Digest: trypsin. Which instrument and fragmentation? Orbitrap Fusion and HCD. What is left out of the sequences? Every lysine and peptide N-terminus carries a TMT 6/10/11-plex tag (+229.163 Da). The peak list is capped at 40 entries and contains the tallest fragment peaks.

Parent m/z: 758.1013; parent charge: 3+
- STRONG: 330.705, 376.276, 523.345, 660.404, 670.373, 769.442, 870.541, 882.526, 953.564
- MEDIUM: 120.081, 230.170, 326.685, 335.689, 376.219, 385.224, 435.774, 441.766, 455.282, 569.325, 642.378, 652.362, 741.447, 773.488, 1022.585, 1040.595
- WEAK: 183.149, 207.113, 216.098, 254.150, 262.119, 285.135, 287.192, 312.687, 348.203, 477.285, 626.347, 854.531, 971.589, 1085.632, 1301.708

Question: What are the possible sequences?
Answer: GPANTVLASFNTPLHFK, secure

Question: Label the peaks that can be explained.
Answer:
m/z 120.081: imm(F)
m/z 216.098: int. NT
m/z 230.170: tag ion
m/z 262.119: int. FN
m/z 285.135: int. HF
m/z 287.192: b1
m/z 330.705: y3^2+
m/z 348.203: int. PLH
m/z 376.276: y1
m/z 435.774: y5^2+
m/z 455.282: b3
m/z 523.345: y2
m/z 569.325: b4
m/z 642.378: a5
m/z 652.362: b5-H2O
m/z 660.404: y3
m/z 670.373: b5
m/z 741.447: a6
m/z 769.442: b6
m/z 773.488: y4
m/z 854.531: a7
m/z 870.541: y5
m/z 882.526: b7
m/z 953.564: b8
m/z 971.589: y6
m/z 1022.585: b9-H2O
m/z 1040.595: b9
m/z 1085.632: y7
m/z 1301.708: b11